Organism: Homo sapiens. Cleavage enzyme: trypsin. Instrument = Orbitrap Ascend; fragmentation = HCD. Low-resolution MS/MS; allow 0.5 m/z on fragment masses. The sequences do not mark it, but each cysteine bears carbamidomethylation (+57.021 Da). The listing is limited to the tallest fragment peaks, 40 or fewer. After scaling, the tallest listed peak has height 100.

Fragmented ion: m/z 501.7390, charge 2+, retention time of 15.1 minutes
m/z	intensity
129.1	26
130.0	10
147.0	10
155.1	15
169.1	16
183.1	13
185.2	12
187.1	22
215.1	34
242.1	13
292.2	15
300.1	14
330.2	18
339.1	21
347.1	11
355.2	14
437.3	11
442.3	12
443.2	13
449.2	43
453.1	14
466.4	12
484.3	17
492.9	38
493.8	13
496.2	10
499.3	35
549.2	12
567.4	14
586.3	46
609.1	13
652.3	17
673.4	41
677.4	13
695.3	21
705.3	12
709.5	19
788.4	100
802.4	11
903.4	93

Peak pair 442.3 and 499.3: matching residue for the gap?
Observed 57.0, residue mass 57.0, matched to glycine (G).

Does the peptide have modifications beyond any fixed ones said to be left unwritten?
Yes, the peptide has a heavy SILAC label on R10.

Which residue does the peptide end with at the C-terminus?
Arginine, R.

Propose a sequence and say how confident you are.
VDDSSGSIGR[Label:13C(6)15N(4)] (99%)

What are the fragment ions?
185.2,y1
242.1,y2
355.2,y3
442.3,y4
499.3,y5
586.3,y6
673.4,y7
788.4,y8
903.4,y9
215.1,b2
330.2,b3
187.1,a2
492.9,precursor-H2O++

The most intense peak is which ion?
The ion y8 gives the peak at m/z 788.4; it corresponds to the last 8 residues (DSSGSIGR), charge 1+.